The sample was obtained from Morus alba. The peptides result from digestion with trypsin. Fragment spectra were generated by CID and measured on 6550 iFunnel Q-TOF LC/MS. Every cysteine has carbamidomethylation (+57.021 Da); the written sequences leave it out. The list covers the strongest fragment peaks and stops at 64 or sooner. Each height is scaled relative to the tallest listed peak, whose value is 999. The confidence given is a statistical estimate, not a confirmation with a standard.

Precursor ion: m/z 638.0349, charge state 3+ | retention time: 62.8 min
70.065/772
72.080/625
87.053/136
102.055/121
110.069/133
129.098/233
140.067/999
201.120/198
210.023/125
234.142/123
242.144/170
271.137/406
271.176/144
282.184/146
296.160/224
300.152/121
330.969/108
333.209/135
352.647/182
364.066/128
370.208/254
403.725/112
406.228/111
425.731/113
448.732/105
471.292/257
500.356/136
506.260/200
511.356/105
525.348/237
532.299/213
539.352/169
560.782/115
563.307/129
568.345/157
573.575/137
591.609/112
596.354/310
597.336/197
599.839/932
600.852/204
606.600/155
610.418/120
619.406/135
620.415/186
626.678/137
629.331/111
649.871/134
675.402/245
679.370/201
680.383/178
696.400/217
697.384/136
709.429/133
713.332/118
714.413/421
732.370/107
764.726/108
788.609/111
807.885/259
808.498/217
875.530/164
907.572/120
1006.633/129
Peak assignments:
234.14 y2 +SK
333.21 y3 +V
675.40 y6 +LQT
875.53 y8 +TV
599.84 y11^2 +PPE
201.12 b2 +VT
471.29 b4 +VK(+43.01)
714.41 b7 +GSV
282.18 b3-18
597.34 b6-18
696.40 b7-18
697.38 b7-17
70.07 imm(P)
72.08 imm(V)
102.06 imm(E)
Call: VTVK(+43.01)GSVPPETVLQTVSK
How sure: outside chance
Measured neutral mass: 1911.083 Da